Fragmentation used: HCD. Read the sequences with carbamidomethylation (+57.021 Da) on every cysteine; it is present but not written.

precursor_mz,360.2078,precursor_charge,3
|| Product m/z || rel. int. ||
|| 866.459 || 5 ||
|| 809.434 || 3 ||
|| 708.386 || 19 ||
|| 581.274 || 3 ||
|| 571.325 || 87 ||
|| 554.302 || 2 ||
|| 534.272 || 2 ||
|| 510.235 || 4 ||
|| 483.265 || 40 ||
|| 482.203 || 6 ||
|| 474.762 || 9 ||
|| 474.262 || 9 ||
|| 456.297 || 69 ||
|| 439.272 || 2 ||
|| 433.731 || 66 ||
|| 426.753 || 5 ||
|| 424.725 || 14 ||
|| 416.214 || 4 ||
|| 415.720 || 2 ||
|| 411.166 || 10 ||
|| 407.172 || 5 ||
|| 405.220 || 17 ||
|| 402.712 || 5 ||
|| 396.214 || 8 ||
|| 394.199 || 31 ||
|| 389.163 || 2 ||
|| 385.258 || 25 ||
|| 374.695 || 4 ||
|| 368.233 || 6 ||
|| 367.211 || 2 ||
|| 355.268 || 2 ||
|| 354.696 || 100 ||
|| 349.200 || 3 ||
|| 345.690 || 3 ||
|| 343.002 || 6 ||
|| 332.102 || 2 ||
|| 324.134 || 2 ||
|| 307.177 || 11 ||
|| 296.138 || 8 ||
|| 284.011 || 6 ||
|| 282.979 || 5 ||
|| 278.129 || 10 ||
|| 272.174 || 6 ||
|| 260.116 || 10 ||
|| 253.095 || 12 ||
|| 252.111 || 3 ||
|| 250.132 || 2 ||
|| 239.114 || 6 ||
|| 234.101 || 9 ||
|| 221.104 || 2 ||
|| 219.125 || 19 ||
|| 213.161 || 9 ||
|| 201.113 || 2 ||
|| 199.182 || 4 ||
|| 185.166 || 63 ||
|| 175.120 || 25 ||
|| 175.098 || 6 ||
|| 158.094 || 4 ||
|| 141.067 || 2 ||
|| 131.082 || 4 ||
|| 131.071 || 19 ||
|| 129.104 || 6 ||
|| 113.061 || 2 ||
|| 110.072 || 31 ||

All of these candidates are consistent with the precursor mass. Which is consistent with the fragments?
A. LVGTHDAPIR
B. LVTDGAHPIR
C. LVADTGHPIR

(A)
Matched b and y ion counts: 12 for A, 6 for B and 6 for C.

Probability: 0.99
Peaks accounted for:
y1: 175.120
y3: 385.258
y4: 456.297
y5: 571.325
y6: 708.386
y6++: 354.696
y7: 809.434
y7++: 405.220
y8: 866.459
y8++: 433.731
y9++: 483.265
b2: 213.161
y1-NH3: 158.094
y3-NH3: 368.233
y4-NH3: 439.272
y5-NH3: 554.302
y6-H2O++: 345.690
y7-H2O++: 396.214
y8-H2O++: 424.725
y9-H2O++: 474.262
a2: 185.166
int. TH-H2O: 221.104
int. TH: 239.114
int. HD: 253.095
int. GTH-H2O: 278.129
int. GTH: 296.138
int. HDA: 324.134
int. GTHD: 411.166
imm H: 110.072
y9-H2O++ isotope: 474.762